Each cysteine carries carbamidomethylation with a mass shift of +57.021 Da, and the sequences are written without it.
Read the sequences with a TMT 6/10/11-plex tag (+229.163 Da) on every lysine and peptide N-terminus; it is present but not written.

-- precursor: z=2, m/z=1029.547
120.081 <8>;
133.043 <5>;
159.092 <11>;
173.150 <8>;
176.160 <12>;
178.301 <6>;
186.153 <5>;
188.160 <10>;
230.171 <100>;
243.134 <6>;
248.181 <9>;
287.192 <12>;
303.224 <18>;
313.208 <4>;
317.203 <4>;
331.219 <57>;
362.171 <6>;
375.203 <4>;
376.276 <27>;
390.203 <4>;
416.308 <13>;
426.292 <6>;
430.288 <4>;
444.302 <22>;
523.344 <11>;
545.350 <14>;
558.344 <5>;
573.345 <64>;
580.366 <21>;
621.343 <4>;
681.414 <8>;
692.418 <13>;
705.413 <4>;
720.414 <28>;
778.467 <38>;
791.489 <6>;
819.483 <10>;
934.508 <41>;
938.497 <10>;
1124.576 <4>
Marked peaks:
120.08,F immonium
133.04,C(cam) immonium
159.09,W immonium
230.17,whole tag
243.13,internal IQ[Deamidated]
303.22,a1
331.22,b1
362.17,internal FVD
376.28,y1
390.20,internal IQ[Deamidated]F
416.31,a2
426.29,b2-H2O
444.30,b2
523.34,y2
545.35,a3
573.35,b3
580.37,y3
681.41,y4
692.42,a4
720.41,b4
778.47,y5
791.49,a5
819.48,b5
934.51,b6
938.50,y6
1124.58,y7
Proposed peptides:
1. TIQ[Deamidated]FVDWCPTGFK, probability 99%
Chemical formula: C91[13C]8H146N18[15N]2O25S | Calculated mass: 2057.0698 Da | Bond coverage: 12 of 12 | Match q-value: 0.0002 | Precursor neutral mass: 2057.079 Da | Residues the ladder does not order: none

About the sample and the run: Organism(s): Mus musculus. Conditions of this sample: material: spinal cord, Triton X-100 insoluble fraction; extract: 0.5% Triton X-100 insoluble fraction. Enzyme used for proteolysis: trypsin. The data come from Orbitrap Fusion Lumos.